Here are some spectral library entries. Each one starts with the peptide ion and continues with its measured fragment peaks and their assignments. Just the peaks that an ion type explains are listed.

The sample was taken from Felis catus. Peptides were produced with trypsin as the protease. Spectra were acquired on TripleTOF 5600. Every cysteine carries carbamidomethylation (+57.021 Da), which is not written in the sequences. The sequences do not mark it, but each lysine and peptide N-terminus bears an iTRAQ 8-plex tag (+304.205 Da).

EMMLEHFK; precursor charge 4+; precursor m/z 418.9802
104.054	332	immonium M
110.073	667	immonium H
305.211	999	tag ion
406.268	128	a1
434.260	594	b1
451.327	235	y1
565.293	240	b2
598.396	386	y2
Estimated probability: 0.95

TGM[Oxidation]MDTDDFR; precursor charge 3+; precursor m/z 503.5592
104.052	119	immonium M
158.093	103	y1-NH3
175.118	493	y1
305.160	130	y2-NH3
322.190	999	y2
406.253	71	b1
437.218	150	y3
445.271	154	b2-H2O
463.276	675	b2
546.318	83	b3-CH4SO
610.312	147	b3
653.289	210	y5
768.311	168	y6
Estimated probability: 0.95

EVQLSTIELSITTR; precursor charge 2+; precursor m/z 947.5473
175.120	374	y1
406.260	190	a1
434.249	999	b1
533.322	420	b2
661.390	656	b3
690.419	459	y6
819.462	322	y7
861.500	230	b5
932.539	236	y8
939.044	196	precursor-NH3++
1033.576	426	y9
1075.628	213	b7
1120.627	299	y10
1361.749	553	y12
1460.814	850	y13
Estimated probability: 0.99